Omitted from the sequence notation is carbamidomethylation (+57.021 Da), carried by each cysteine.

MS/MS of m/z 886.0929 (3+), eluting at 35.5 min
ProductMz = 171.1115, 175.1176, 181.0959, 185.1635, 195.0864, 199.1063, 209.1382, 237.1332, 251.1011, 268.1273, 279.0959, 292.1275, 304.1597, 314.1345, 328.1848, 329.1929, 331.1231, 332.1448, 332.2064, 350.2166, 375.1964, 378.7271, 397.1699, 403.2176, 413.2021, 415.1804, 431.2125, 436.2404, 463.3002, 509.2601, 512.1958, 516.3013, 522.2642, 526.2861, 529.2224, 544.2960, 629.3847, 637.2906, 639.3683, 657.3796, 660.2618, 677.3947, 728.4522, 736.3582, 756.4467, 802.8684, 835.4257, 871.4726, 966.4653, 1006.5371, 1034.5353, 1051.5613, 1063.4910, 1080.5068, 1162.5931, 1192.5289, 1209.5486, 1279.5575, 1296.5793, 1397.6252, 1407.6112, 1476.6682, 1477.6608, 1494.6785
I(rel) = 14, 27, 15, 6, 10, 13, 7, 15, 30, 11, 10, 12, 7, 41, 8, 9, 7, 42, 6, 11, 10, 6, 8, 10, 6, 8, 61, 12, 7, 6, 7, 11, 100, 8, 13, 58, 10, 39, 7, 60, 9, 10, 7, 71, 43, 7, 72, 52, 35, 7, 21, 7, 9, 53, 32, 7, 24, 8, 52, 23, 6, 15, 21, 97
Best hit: GHHVILVDYQPTSENMVVDFAER
How sure: 0.90
Other contenders: HGHVILVDYQPTSENMVVDFAER (prob. 0.10)
Modifications: none | Monoisotopic mass: 2655.2751 Da | Precursor error: -6.9 ppm | Share of listed intensity explained: 95% | Bond coverage: 21 of 22 | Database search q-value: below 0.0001 | From protein: 6-carboxy-5,6,7,8-tetrahydropterin synthase (Fjoh_0596, A5FME1) | Location: 96-118 | Species: Flavobacterium johnsoniae | Order not shown by the fragments: G1-H2
Peaks accounted for, assuming the first:
- 171.11: int(PT-CO)
- 175.12: y(1)
- 181.10: int(PT-H2O)
- 195.09: b(2)
- 199.11: int(PT)
- 209.14: int(HV-CO)
- 237.13: int(HV)
- 251.10: int(DY-CO)
- 279.10: int(DY)
- 292.13: int(YQ)
- 304.16: y(2)
- 314.13: b(3)-H2O
- 328.18: int(LVD)
- 329.19: b(6)++
- 331.12: int(SEN)
- 332.14: b(3)
- 350.22: int(HVI)
- 375.20: y(3)
- 378.73: b(7)++
- 403.22: a(4)
- 413.20: b(4)-H2O
- 415.18: int(PTSE)
- 431.21: b(4)
- 436.24: b(8)++
- 463.30: int(HVIL)
- 516.30: a(5)
- 522.26: y(4)
- 526.29: b(5)-H2O
- 529.22: int(PTSEN)
- 544.30: b(5)
- 629.38: a(6)
- 637.29: y(5)
- 639.37: b(6)-H2O
- 657.38: b(6)
- 660.26: int(PTSENM)
- 728.45: a(7)
- 736.36: y(6)
- 756.45: b(7)
- 802.87: y(14)-H2O++
- 835.43: y(7)
- 871.47: b(8)
- 966.47: y(8)
- 1006.54: a(9)
- 1034.54: b(9)
- 1063.49: y(9)-NH3
- 1080.51: y(9)
- 1162.59: b(10)
- 1192.53: y(10)-NH3
- 1209.55: y(10)
- 1279.56: y(11)-NH3
- 1296.58: y(11)
- 1397.63: y(12)
- 1476.67: y(13)-H2O
- 1477.66: y(13)-NH3
- 1494.68: y(13)

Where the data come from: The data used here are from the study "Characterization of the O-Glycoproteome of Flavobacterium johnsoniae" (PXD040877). The sample material stems from Flavobacterium johnsoniae UW101. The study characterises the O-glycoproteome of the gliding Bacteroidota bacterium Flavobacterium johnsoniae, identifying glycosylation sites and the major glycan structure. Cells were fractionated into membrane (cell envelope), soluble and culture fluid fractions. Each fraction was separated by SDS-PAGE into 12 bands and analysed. Enzymatic digestion was performed using trypsin. Instrument for these spectra: Orbitrap Fusion Lumos.